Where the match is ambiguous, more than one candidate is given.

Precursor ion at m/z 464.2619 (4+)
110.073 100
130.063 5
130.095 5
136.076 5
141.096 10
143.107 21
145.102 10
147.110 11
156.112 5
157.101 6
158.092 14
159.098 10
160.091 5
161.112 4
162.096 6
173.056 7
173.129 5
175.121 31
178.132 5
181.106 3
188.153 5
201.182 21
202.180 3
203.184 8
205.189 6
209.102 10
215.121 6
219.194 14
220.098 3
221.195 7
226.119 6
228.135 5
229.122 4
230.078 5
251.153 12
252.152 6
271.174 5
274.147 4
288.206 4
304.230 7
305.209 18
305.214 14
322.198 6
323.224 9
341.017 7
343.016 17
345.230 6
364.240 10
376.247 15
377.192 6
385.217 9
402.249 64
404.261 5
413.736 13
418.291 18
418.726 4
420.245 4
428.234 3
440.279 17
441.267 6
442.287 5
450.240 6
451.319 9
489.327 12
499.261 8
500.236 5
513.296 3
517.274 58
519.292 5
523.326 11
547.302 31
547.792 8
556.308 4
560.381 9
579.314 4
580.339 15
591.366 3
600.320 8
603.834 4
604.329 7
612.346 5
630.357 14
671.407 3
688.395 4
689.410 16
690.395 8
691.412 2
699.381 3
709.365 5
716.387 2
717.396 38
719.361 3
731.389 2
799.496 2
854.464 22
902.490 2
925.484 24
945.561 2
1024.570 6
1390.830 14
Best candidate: (+304.21)-AFGHHAVSLLDGGLR (firm)
PTMs: an iTRAQ 8-plex tag on the N-terminus
Monoisotopic mass: 1853.0215 Da
Mass error: -1.6 ppm
Intensity explained: 53%
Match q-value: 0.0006
Source protein: 3-mercaptopyruvate sulfurtransferase (MPST, P25325)
Location: 119-133
Taxon: Homo sapiens
Fragment annotation: 175.121 is y1 | 288.206 is y2 | 345.230 is y3 | 402.249 is y4 | 517.274 is y5 | 630.357 is y6 | 376.247 is b1 | 523.326 is b2 | 580.339 is b3 | 717.396 is b4 | 854.464 is b5 | 925.484 is b6 | 1024.570 is b7 | 556.308 is b8(2+) | 158.092 is y1-17 | 271.174 is y2-17 | 385.217 is y4-17 | 499.261 is y5-18 | 612.346 is y6-18 | 731.389 is y14-17(2+) | 699.381 is b4-18 | 418.726 is b5-18(2+) | 547.302 is b8-18(2+) | 603.834 is b9-18(2+) | 689.410 is a4 | 173.056 is int. DG | 209.102 is int. HA | 228.135 is int. GGL | 230.078 is int. DGG | 110.073 is immonium H | 305.214 is cleaved tag

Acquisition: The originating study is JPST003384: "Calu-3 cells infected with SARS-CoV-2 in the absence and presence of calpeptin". Species sampled: Homo sapiens. Conditions of this sample: strain: Calu-3; material: cells. The protein sample was treated with trypsin for digestion. Note that the instrument was TripleTOF 5600.